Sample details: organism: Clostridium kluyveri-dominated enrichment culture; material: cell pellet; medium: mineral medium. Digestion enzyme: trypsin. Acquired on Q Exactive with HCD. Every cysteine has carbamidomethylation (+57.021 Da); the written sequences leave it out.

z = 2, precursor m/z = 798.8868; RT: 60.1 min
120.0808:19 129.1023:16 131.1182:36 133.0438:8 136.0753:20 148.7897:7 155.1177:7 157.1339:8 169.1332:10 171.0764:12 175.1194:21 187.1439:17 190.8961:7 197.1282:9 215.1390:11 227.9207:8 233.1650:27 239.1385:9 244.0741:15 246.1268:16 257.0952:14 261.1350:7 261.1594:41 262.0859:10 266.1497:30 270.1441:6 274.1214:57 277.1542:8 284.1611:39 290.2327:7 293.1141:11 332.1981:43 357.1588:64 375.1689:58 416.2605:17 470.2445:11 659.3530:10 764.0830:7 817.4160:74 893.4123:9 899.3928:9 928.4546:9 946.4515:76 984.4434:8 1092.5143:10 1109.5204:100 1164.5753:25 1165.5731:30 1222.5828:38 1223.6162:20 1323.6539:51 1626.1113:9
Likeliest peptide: ICTIYEGTNEIQR, probability 0.99
Modifications: only the fixed ones
Formula: C67H109N19O24S
Calculated mass: 1595.7614 Da
Mass error: -1.4 ppm
Explained intensity: 56%
Cleavages seen: 8 of 12
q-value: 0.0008
Neutral mass: 1595.759 Da
Order taken from the database: I1-C2, G7-T8, N9-E10, I11-Q12
Annotated peaks: y9 at 1109.5204, y8 at 946.4515, y7 at 817.4160, b3-18 at 357.1588, b3 at 375.1689, b2 at 274.1214, y11 at 1323.6539, y1 at 175.1194, Y immonium at 136.0753, internal-TI-28 at 187.1439, y3 at 416.2605, a2 at 246.1268, internal-CT-18 at 244.0741, internal-TI at 215.1390, b4-18 at 470.2445, internal-YE at 293.1141, internal-CT at 262.0859, y5 at 659.3530, y8-18 at 928.4546, internal-TI-18 at 197.1282, C(cam) immonium at 133.0438, internal-IY at 277.1542